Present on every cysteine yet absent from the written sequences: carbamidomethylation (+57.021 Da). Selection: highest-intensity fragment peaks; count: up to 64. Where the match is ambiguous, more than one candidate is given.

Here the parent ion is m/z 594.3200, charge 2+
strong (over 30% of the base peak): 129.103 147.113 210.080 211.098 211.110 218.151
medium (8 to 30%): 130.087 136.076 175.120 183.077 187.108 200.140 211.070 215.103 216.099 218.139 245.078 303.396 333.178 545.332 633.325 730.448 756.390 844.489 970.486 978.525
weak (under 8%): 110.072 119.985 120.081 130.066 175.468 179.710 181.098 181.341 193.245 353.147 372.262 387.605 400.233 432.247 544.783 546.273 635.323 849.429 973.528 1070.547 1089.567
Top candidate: VDENGKIVDAK (99%)
Mods: none
Elemental formula: C50H86N14O19
Precursor mass error: +5.1 ppm
Backbone bonds with an ion: 9 of 10
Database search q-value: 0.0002
Organism: Drosophila melanogaster
Identified fragments: 147.113 (y1 +K), 218.151 (y2 +A), 333.178 (y3 +D), 432.247 (y4 +V), 545.332 (y5 +I), 730.448 (y7 +GK), 844.489 (y8 +N), 973.528 (y9 +E), 544.783 (y10++ +D), 215.103 (b2 +VD), 756.390 (b7), 970.486 (b9 +VD), 129.103 (y1-H2O), 130.087 (y1-NH3), 200.140 (y2-H2O), 1070.547 (y10-H2O), 187.108 (a2)

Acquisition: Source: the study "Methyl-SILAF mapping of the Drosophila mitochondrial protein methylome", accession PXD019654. This sample is of Drosophila melanogaster origin. The peptides result from digestion with trypsin. Spectra were acquired by HCD fragmentation.